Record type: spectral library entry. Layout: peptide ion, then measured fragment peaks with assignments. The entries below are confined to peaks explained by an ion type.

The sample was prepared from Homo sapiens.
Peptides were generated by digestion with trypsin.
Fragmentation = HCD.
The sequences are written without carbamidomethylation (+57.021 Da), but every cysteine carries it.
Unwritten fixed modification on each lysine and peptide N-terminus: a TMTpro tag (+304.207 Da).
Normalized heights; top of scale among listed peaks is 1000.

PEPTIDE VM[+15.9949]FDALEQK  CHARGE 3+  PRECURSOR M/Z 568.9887
120.0808 (586) (immonium F), 263.1027 (307) (internal FD), 305.2157 (220) (cleaved tag), 376.2896 (115) (a_1), 404.2844 (647) (b_1)
451.3214 (1000) (y_1), 551.3193 (892) (b_2), 562.3522 (391) (y_2-NH3), 579.3798 (671) (y_2), 690.4114 (163) (y_3-H2O)
708.4208 (409) (y_3), 749.4151 (361) (b_4-CH4SO), 813.4133 (588) (b_4), 820.4517 (210) (b_5-CH4SO), 884.4506 (632) (b_5)
Reliability: very high

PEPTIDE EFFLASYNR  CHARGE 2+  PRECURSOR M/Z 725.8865
112.0870 (182) (immonium R-NH3), 120.0807 (474) (immonium F), 136.0755 (963) (immonium Y), 175.1187 (1000) (y_1), 272.1357 (263) (y_2-NH3)
305.2149 (380) (cleaved tag), 434.2578 (413) (b_1), 581.3265 (285) (b_2), 610.2930 (207) (y_5), 723.3720 (173) (y_6)
728.3942 (744) (b_3), 841.4785 (266) (b_4), 870.4432 (177) (y_7), 912.5135 (212) (b_5), 999.5530 (177) (b_6)
1017.5135 (572) (y_8)
Reliability: very high

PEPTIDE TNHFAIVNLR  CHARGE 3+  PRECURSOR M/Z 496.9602
110.0711 (1000) (immonium H), 120.0807 (339) (immonium F), 158.0921 (28) (y_1-NH3), 175.1187 (117) (y_1), 185.1283 (33) (internal AI)
214.1185 (33) (internal VN), 271.1761 (35) (y_2-NH3), 320.6727 (44) (b_3-NH3^2), 329.1865 (176) (b_3^2), 385.2197 (44) (y_3-NH3)
402.2457 (36) (y_3), 402.7203 (41) (b_4^2), 406.2635 (95) (b_1), 438.2389 (51) (b_5^2), 492.3113 (66) (a_2)
501.3134 (97) (y_4), 502.2913 (44) (b_2-H2O), 520.3060 (551) (b_2), 614.3970 (173) (y_5), 629.3696 (50) (a_3)
640.3374 (52) (b_3-NH3), 657.3646 (97) (b_3), 685.4338 (434) (y_6), 832.5018 (218) (y_7)
Reliability: very high

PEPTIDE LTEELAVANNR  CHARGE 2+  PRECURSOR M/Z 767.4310
158.0921 (271) (y_1-NH3), 175.1187 (1000) (y_1), 272.1353 (311) (y_2-NH3), 305.2153 (620) (cleaved tag), 386.1785 (231) (y_3-NH3)
390.3049 (404) (a_1), 418.2991 (758) (b_1), 474.2412 (346) (y_4), 519.3466 (216) (b_2), 644.3456 (375) (y_6)
648.3907 (291) (b_3), 757.4298 (801) (y_7), 758.9209 (346) (parent-NH3^2), 777.4311 (985) (b_4), 886.4721 (638) (y_8)
890.5153 (564) (b_5), 961.5517 (884) (b_6), 1015.5123 (304) (y_9), 1060.6204 (290) (b_7), 1116.5618 (881) (y_10)
Reliability: very high

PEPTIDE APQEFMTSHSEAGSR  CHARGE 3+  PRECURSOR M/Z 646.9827
110.0713 (541) (immonium H), 120.0807 (944) (immonium F), 175.1188 (195) (y_1), 225.0980 (133) (internal SH), 226.1184 (186) (internal PQ)
305.2154 (163) (cleaved tag), 348.2575 (121) (a_1), 355.1608 (184) (internal PQE), 372.1748 (138) (y_7^2), 376.2526 (1000) (b_1)
390.2091 (218) (y_4), 519.2512 (122) (y_5), 601.3629 (371) (b_3), 606.2827 (530) (y_6), 730.4061 (705) (b_4)
743.3399 (296) (y_7), 830.3743 (335) (y_8), 877.4752 (182) (b_5), 931.4207 (366) (y_9), 1062.4597 (181) (y_10)
1063.4636 (241) (y_10 isotope), 1209.5276 (87) (y_11)
Reliability: very high

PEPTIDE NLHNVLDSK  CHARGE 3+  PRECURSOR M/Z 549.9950
110.0711 (1000) (immonium H), 186.1235 (99) (internal NV-CO), 214.1183 (38) (internal NV), 252.1088 (64) (internal HN), 305.2157 (44) (cleaved tag)
335.2047 (531) (b_3^2), 383.7119 (19) (b_4-NH3^2), 391.2632 (16) (a_1), 392.2260 (853) (b_4^2), 419.2578 (347) (b_1)
441.7599 (97) (b_5^2), 451.3214 (94) (y_1), 504.3477 (163) (a_2), 532.3423 (748) (b_2), 538.3530 (288) (y_2)
635.3698 (22) (y_3-H2O), 641.4062 (55) (a_3), 653.3794 (326) (y_3), 669.4009 (113) (b_3), 748.4576 (15) (y_4-H2O)
766.4637 (260) (y_4), 783.4430 (42) (b_4), 865.5328 (63) (y_5), 979.5754 (42) (y_6)
Reliability: very high